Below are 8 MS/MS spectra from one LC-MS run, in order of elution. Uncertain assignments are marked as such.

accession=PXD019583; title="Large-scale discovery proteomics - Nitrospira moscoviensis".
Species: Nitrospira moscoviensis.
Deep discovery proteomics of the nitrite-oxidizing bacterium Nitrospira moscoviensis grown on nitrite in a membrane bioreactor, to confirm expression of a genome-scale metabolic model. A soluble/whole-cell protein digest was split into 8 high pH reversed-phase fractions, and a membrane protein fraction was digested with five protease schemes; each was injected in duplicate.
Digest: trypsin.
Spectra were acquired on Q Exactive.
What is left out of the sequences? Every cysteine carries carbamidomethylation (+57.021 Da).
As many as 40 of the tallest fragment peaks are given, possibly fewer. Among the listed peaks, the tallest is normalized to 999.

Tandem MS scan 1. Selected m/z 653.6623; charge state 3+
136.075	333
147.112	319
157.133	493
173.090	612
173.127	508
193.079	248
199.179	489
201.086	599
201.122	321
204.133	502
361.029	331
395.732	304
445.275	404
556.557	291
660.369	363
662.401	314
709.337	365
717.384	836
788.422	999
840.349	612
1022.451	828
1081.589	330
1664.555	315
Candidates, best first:
1. EAMGGFHGALSLAGSQLQGK: 0.90
What each peak is:
* 147.112 = y1
* 173.090 = a2
* 173.127 = int. LS-CO
* 201.086 = b2
* 201.122 = int. LS
* 204.133 = y2
* 445.275 = y4
* 660.369 = y6
* 717.384 = y7
* 788.422 = y8
* 840.349 = b9-H2O

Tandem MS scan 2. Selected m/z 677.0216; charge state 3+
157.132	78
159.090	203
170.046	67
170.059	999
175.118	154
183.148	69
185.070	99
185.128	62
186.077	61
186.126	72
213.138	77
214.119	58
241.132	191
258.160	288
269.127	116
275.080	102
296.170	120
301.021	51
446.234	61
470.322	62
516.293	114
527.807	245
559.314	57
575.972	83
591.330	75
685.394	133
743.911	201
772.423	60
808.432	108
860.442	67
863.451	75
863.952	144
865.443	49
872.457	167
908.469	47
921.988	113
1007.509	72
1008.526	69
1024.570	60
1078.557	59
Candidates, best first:
1. WVQEGFLDNRVPGTVVGR: 0.90
What each peak is:
* 159.090 = imm W
* 175.118 = y1
* 258.160 = a2
* 527.807 = y10 2+
* 685.394 = y7
* 743.911 = y14 2+
* 808.432 = y15 2+
* 860.442 = b7
* 863.451 = y16-H2O 2+
* 863.952 = y16-NH3 2+
* 872.457 = y16 2+
* 921.988 = y17 2+

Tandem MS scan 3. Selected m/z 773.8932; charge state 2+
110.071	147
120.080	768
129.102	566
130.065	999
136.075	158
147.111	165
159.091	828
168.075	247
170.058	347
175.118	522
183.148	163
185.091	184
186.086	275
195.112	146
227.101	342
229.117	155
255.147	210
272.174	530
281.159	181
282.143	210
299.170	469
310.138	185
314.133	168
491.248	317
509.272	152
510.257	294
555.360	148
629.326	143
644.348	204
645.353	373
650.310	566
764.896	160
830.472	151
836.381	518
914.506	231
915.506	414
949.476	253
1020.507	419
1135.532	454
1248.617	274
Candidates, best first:
1. QGLLDALWGSTTER: 0.99
What each peak is:
* 159.091 = imm W
* 168.075 = b2-H2O
* 175.118 = y1
* 186.086 = b2
* 229.117 = int. LD
* 281.159 = b3-H2O
* 282.143 = b3-NH3
* 299.170 = b3
* 509.272 = b5-H2O
* 510.257 = b5-NH3
* 650.310 = y6
* 836.381 = y7
* 949.476 = y8
* 1020.507 = y9
* 1135.532 = y10
* 1248.617 = y11

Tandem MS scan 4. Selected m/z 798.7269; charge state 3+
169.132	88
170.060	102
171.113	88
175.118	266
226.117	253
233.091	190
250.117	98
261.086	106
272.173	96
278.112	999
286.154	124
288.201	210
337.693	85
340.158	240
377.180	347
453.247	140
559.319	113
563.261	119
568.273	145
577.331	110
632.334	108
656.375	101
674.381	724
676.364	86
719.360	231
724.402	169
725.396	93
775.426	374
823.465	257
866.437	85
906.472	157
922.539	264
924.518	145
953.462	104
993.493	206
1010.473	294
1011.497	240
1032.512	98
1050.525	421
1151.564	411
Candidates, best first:
1. YNVWLDPQNLTGSMTPTSTIR: 0.99
What each peak is:
* 175.118 = y1
* 226.117 = int. PQ
* 250.117 = a2
* 261.086 = b2-NH3
* 278.112 = b2
* 286.154 = int. VW
* 288.201 = y2
* 337.693 = y6 2+
* 340.158 = int. PQN
* 377.180 = b3
* 453.247 = int. PQNL
* 559.319 = y5-H2O
* 563.261 = b4
* 577.331 = y5
* 656.375 = y6-H2O
* 674.381 = y6
* 775.426 = y7
* 906.472 = y8
* 993.493 = y9
* 1032.512 = y10-H2O
* 1050.525 = y10
* 1151.564 = y11

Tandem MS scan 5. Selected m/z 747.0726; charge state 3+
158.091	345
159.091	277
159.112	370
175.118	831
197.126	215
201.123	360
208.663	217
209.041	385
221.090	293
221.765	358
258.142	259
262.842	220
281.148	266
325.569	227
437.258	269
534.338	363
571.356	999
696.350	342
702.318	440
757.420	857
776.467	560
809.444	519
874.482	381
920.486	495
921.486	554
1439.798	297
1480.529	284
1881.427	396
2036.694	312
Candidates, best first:
1. LAIHVELPFADLYGEPVSIR: 0.90
What each peak is:
* 158.091 = y1-NH3
* 175.118 = y1
* 201.123 = int. SI
* 221.090 = int. YG
* 437.258 = b8 2+
* 534.338 = b5
* 571.356 = y5
* 757.420 = y7
* 776.467 = b7
* 920.486 = y8
* 921.486 = y8 isotope

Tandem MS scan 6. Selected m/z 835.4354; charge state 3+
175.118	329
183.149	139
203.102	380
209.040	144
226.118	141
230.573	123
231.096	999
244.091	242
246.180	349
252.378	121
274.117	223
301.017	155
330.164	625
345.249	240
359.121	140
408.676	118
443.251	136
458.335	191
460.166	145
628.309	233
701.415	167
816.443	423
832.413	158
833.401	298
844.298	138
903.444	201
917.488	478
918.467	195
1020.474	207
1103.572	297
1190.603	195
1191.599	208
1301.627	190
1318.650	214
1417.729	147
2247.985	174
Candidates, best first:
1. TEVLFNGAAALVQSWTDNEIVVK: 0.99
What each peak is:
* 203.102 = a2
* 231.096 = b2
* 244.091 = int. NE
* 246.180 = y2
* 274.117 = int. SW
* 330.164 = b3
* 345.249 = y3
* 359.121 = int. DNE
* 443.251 = b4
* 458.335 = y4
* 460.166 = int. TDNE
* 701.415 = y6
* 816.443 = y7
* 832.413 = b8
* 903.444 = b9
* 917.488 = y8
* 1103.572 = y9
* 1190.603 = y10
* 1191.599 = y10 isotope
* 1301.627 = y11-NH3
* 1318.650 = y11
* 1417.729 = y12

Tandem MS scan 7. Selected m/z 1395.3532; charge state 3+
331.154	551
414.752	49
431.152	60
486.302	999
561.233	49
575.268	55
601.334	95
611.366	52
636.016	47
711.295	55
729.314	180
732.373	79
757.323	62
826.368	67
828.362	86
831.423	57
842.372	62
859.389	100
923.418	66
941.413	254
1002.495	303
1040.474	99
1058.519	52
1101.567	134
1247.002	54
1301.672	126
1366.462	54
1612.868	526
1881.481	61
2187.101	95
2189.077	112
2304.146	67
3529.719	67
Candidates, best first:
1. AINNSDMLVVPDPATACLDPFCAVPTLSLVGNVMDPITR: 0.90
What each peak is:
* 431.152 = int. NNSD
* 486.302 = y4
* 601.334 = y5
* 732.373 = y6
* 831.423 = y7
* 842.372 = b8-NH3
* 859.389 = b8
* 1002.495 = y9
* 1101.567 = y10
* 1301.672 = y12
* 1612.868 = y15
* 2187.101 = y20

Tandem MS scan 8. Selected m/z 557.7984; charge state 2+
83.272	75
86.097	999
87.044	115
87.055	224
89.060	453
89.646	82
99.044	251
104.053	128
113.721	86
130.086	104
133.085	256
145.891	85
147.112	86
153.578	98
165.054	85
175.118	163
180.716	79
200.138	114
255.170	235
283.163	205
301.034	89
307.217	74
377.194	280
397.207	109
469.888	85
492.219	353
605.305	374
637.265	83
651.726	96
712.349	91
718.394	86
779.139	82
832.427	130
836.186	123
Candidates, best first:
1. (pyro)-QALTVAEIMR: 0.60
What each peak is:
* 86.097 = imm L/I
* 104.053 = imm M
* 175.118 = y1
* 397.207 = b4
* 718.394 = y6